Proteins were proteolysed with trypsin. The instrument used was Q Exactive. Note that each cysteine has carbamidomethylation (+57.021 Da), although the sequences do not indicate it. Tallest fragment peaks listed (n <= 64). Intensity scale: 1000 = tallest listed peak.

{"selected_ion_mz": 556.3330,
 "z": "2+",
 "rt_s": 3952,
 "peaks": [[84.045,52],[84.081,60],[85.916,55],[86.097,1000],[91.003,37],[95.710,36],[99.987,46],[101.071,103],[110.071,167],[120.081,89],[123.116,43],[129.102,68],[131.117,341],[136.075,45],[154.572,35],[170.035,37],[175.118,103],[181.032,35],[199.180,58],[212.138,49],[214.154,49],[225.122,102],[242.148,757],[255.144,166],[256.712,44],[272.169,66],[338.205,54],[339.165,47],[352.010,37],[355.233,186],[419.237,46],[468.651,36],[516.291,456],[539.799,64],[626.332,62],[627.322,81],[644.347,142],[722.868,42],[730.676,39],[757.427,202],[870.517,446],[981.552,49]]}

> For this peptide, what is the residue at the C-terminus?
R, that is, arginine.

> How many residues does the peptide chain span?
9 residues.

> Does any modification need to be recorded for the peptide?
No modification to report.

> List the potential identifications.
LQLLQPFPR
Posterior probability: 99%
Could also be: none

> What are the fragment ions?
86.097 imm(L/I), 242.148 b2, 516.291 y4, 870.517 y7, 757.427 y6, 355.233 b3, 255.144 y2-NH3, 644.347 y5, 101.071 imm(Q), 175.118 y1, 225.122 b2-NH3, 120.081 imm(F), 627.322 y5-NH3, 272.169 y2, 338.205 b3-NH3, 84.045 imm(Q-NH3), 981.552 y8-NH3, 214.154 a2, 419.237 y3